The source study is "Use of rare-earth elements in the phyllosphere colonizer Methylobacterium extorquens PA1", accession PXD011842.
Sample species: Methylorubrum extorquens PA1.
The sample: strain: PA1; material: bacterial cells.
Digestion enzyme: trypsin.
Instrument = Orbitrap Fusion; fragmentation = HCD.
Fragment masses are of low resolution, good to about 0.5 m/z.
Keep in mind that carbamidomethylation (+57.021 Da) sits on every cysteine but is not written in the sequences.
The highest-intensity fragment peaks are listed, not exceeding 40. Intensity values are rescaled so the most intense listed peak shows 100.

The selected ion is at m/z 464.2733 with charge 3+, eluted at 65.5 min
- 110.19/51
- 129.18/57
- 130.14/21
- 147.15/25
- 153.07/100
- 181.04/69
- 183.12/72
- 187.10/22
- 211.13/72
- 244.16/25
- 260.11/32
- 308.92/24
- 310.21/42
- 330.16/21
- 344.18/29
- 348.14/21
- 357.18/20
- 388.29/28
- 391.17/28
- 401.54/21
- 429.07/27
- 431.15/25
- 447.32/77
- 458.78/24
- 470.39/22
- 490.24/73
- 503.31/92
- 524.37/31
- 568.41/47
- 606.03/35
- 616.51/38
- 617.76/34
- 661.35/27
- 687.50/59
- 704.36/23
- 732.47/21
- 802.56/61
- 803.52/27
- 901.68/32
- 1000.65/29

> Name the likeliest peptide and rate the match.
(+43.01)-HPLVVDALDKLK, high, 90%

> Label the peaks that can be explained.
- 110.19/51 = imm. H
- 129.18/57 = y1-H2O
- 130.14/21 = ?
- 147.15/25 = y1
- 153.07/100 = a1
- 181.04/69 = b1
- 183.12/72 = ?
- 187.10/22 = ?
- 211.13/72 = ?
- 244.16/25 = ?
- 260.11/32 = y2
- 308.92/24 = y5(2+)
- 310.21/42 = ?
- 330.16/21 = ?
- 344.18/29 = ?
- 348.14/21 = ?
- 357.18/20 = ?
- 388.29/28 = y3
- 391.17/28 = b3
- 401.54/21 = y7(2+)
- 429.07/27 = ?
- 431.15/25 = ?
- 447.32/77 = ?
- 458.78/24 = ?
- 470.39/22 = ?
- 490.24/73 = b4
- 503.31/92 = y4
- 524.37/31 = ?
- 568.41/47 = ?
- 606.03/35 = y11(2+)
- 616.51/38 = y5
- 617.76/34 = ?
- 661.35/27 = ?
- 687.50/59 = y6
- 704.36/23 = b6
- 732.47/21 = ?
- 802.56/61 = y7
- 803.52/27 = y7 isotope
- 901.68/32 = y8
- 1000.65/29 = y9

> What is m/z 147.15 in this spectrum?
At m/z 147.15: y1, corresponding to the last residue (K), charge 1+.

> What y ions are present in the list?
y1, y2, y3, y4, y5, y6, y7, y8, y9 and y11.

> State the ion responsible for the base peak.
The identity of the m/z 153.07 peak is a1: the first residue (H), charge 1+, minus CO.